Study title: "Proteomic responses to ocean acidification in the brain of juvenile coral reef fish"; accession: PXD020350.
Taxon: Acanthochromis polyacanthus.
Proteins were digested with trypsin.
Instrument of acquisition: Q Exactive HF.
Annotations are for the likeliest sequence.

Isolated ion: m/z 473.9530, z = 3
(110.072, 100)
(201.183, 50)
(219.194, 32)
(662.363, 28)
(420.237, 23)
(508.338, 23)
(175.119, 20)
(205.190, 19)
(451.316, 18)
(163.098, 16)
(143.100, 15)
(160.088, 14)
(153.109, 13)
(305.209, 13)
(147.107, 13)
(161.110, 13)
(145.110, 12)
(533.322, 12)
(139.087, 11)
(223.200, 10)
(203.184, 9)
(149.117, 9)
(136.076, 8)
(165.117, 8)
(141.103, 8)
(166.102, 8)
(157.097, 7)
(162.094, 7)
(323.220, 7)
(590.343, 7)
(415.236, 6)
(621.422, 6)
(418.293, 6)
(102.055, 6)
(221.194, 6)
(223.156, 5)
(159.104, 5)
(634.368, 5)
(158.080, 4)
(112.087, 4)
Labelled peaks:
mz,ion
451.32,y1 +K[iTRAQ8plex]
508.34,y2 +G
621.42,y3 +I
420.24,b1 +[iTRAQ8plex]-D
533.32,b2 +L
662.36,b3 +E
634.37,a3
102.06,E immonium
110.07,H immonium
305.21,cleaved tag
Peptide call: [iTRAQ8plex]-DLEHIGK[iTRAQ8plex]
Est. probability: 0.99
Modifications: an iTRAQ 8-plex tag on the N-terminus and an iTRAQ 8-plex tag on K7
Formula: C49[13C]14H106N16[15N]2O18
Backbone bonds with an ion: 6 of 6
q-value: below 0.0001
Taxon: Acanthochromis polyacanthus
Residues whose order the peaks leave open: none